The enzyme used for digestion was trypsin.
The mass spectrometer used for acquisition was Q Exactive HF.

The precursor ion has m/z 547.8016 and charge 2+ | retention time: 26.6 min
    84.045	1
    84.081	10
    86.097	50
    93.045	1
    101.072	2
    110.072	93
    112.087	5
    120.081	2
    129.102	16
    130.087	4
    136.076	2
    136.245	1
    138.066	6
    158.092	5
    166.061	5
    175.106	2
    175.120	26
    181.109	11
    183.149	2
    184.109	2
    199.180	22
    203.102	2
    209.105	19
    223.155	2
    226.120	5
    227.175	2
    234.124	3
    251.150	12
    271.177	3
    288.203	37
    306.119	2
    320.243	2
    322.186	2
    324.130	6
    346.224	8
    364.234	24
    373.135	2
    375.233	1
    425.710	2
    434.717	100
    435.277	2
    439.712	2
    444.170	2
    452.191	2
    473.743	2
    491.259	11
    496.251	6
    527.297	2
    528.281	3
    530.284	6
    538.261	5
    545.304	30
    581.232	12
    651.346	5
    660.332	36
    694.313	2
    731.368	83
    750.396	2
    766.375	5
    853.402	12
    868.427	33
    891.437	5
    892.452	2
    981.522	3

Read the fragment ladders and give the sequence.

With a charge of 2+, the precursor at m/z 547.8016 amounts to 1093.589 Da as a neutral molecule.

y ions, from the C-terminus, starting at water plus a proton (19.018):
y1 175.120: +156.102 = R
y2 288.203: +113.083 = L/I
y4 545.304: +257.101 = a gap consistent with A + W, or C(+57.02) + P, or E + Q
y5 660.332: +115.028 = D
y6 731.368: +71.036 = A
y7 868.427: +137.059 = H
Final y -> MH+: 226.17 = tentatively L/I + L/I

b-ion ladder, read starting at the N-terminus, from a single proton (1.007):
b2 227.175: +226.168 = tentatively L/I + L/I
b3 364.234: +137.059 = H

Partial sequence: {226.168}HAD{257.101}LR. L is written for L/I.

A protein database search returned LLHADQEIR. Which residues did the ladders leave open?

Gap 226.168 -> LL (226.168)
Gap 257.101 -> QE (257.101)
Peptide mass: 1093.588 Da (calculated).

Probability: 0.99
Peaks accounted for:
* 84.045 = immonium E-H2O
* 86.097 = immonium L/I
* 101.072 = immonium Q
* 110.072 = immonium H
* 112.087 = immonium R-NH3
* 158.092 = y1-NH3
* 175.120 = y1
* 181.109 = int HA-CO
* 199.180 = a2
* 209.105 = int HA
* 223.155 = int LH-CO
* 227.175 = b2
* 251.150 = int LH
* 271.177 = y2-NH3
* 288.203 = y2
* 322.186 = int LHA
* 324.130 = int HAD
* 346.224 = b3-H2O
* 364.234 = b3
* 373.135 = int DQE
* 425.710 = y7-H2O++
* 434.717 = y7++
* 444.170 = int ADQE
* 452.191 = int HADQ
* 491.259 = y8++
* 527.297 = y4-H2O
* 528.281 = y4-NH3
* 545.304 = y4
* 660.332 = y5
* 731.368 = y6
* 868.427 = y7